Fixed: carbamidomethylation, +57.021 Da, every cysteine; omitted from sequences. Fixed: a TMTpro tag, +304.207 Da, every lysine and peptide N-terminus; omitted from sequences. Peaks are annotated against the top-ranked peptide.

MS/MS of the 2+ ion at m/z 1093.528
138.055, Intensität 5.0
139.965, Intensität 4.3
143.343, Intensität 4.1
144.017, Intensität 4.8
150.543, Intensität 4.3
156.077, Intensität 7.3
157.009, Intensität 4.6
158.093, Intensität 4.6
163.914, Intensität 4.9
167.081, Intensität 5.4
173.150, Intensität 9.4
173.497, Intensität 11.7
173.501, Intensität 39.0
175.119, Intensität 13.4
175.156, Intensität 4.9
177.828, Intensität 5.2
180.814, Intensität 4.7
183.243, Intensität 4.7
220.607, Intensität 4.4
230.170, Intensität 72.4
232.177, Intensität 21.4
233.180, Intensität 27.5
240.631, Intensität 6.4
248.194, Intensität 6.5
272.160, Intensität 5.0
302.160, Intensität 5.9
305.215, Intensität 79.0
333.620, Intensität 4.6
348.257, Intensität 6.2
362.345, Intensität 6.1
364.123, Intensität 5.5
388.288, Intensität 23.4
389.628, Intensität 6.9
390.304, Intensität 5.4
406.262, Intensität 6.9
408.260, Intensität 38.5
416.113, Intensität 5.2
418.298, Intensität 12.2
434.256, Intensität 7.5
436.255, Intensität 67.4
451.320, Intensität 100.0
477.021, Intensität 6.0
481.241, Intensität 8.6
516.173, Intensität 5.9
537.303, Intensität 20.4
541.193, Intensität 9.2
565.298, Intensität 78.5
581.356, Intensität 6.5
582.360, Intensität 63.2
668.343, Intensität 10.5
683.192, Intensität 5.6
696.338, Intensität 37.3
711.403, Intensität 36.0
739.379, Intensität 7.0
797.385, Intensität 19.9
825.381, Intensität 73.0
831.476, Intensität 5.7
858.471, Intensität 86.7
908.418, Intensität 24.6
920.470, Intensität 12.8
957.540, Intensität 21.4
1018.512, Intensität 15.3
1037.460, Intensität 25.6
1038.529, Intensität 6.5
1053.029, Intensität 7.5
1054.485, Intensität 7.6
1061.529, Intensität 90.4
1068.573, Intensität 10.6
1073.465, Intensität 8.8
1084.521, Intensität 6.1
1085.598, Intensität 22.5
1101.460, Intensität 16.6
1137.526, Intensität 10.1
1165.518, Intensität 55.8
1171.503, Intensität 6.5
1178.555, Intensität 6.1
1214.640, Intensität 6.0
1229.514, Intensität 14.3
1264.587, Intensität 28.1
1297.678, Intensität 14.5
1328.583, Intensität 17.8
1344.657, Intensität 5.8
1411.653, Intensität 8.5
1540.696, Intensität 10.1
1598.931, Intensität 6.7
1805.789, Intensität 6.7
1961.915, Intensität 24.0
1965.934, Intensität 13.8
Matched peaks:
305.215  intact tag
408.260  a1
436.255  b1
451.320  y1
537.303  a2
565.298  b2
582.360  y2
668.343  a3
696.338  b3
711.403  y3
797.385  a4
825.381  b4
858.471  y4
908.418  b5-CH4SO
957.540  y5
1037.460  b6-CH4SO
1061.529  precursor-CH4SO^2
1068.573  y6-NH3
1073.465  a6
1084.521  precursor-H2O^2
1085.598  y6
1101.460  b6
1165.518  b7-CH4SO
1214.640  y7
1229.514  b7
1264.587  b8-CH4SO
1297.678  y8-CH4SO
1328.583  b8
1344.657  y8-NH3
1411.653  b9-CH4SO
1540.696  b10-CH4SO
Matches: {"MEMEM(ox)EQVFEMK": 0.99}
PTMs: oxidation on M5; Theoretical neutral mass: 2185.0425 Da; Order not shown by the fragments: none

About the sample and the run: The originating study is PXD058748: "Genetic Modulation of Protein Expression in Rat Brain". Taxon: Rattus norvegicus. Conditions of this sample: material: whole brain. The peptides come from proteins digested with trypsin. Mass spectrometer Orbitrap Fusion, fragmentation HCD.